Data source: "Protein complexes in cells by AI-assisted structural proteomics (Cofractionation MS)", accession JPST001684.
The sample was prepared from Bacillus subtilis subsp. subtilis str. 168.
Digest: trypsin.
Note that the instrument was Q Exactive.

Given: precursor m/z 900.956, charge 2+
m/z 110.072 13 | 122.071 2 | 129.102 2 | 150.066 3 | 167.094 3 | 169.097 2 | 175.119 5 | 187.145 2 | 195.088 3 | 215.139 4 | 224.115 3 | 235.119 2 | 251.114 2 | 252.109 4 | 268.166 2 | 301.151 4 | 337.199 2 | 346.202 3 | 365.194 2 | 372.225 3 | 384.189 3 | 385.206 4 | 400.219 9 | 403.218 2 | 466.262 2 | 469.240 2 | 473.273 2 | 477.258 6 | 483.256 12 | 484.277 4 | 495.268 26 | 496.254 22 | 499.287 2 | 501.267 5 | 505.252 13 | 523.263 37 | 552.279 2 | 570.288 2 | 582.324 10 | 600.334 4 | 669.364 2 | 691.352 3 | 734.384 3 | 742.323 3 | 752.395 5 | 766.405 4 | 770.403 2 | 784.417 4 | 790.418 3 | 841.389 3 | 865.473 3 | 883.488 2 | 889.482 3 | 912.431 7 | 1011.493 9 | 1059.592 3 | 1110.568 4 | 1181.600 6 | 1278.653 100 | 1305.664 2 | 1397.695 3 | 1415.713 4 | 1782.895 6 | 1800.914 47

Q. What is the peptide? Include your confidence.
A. GTIGGHPAVVAVMDSSFR
Assignment confidence: near certain, 99%
Runners-up: n/a

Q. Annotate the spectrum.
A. Imm-H at 110.072, internal GH-CO at 167.094, internal PA at 169.097, y1 at 175.119, internal TI-CO at 187.145, internal GH at 195.088, internal TI at 215.139, internal HP at 235.119, internal GGH at 252.109, internal PAV at 268.166, internal IGGH at 365.194, a6 at 495.268, y4 at 496.254, b6-H2O at 505.252, b6 at 523.263, b8 at 691.352, y6 at 742.323, b9 at 790.418, y7 at 841.389, b10 at 889.482, y8 at 912.431, y9 at 1011.493, b12 at 1059.592, y10 at 1110.568, y11 at 1181.600, y12 at 1278.653, b14 at 1305.664, y13-H2O at 1397.695, y13 at 1415.713, p at 1800.914

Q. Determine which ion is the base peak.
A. The peak at m/z 1278.653 belongs to y12, i.e. the last 12 residues (PAVVAVMDSSFR), charge 1+.

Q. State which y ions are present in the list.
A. y1, y4, y6, y7, y8, y9, y10, y11, y12 and y13.

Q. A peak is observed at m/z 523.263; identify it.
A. m/z 523.263 is identified as b6, representing the first 6 residues (GTIGGH), charge 1+.

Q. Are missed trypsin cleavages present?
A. None.